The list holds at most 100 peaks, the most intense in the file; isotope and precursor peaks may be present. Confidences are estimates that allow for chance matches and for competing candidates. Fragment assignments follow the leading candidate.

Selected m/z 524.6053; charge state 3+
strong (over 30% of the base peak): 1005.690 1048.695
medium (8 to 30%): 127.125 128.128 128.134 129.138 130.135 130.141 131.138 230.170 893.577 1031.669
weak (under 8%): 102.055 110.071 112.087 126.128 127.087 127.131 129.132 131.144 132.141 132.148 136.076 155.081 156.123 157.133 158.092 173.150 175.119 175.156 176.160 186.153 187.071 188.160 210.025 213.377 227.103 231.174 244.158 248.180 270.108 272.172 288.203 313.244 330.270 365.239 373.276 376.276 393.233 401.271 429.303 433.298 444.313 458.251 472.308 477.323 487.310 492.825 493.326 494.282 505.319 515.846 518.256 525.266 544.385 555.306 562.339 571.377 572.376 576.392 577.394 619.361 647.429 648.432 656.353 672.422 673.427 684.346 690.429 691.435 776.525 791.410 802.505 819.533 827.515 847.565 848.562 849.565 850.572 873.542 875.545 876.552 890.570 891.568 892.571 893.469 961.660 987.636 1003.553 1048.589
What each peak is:
376.276: y1
505.319: y2
562.339: y3
619.361: y4
791.410: y6
155.081: b2
458.251: b4
555.306: b5
684.346: b6
487.310: y2-H2O
244.158: y2-H2O++
656.353: a6
102.055: immonium E
112.087: immonium R-NH3
230.170: cleaved tag
126.128: reporter
127.125: reporter
127.131: reporter
128.128: reporter
128.134: reporter
129.132: reporter
129.138: reporter
130.135: reporter
130.141: reporter
131.138: reporter
131.144: reporter
132.141: reporter isotope
132.148: reporter isotope
231.174: cleaved tag isotope
Hits:
* GPFRPEPGDGGEK(+229.16) 0.60

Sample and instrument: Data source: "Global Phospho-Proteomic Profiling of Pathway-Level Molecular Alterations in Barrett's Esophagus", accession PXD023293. Taxon: Homo sapiens. Sample details: material: esophageal biopsy; multiplexed: Barrett's esophagus, paired adjacent normal and non-Barrett's control biopsies. The digesting enzyme was trypsin. Analysis was carried out on Q Exactive HF-X. Note that fragments of known charge are reported as if singly charged.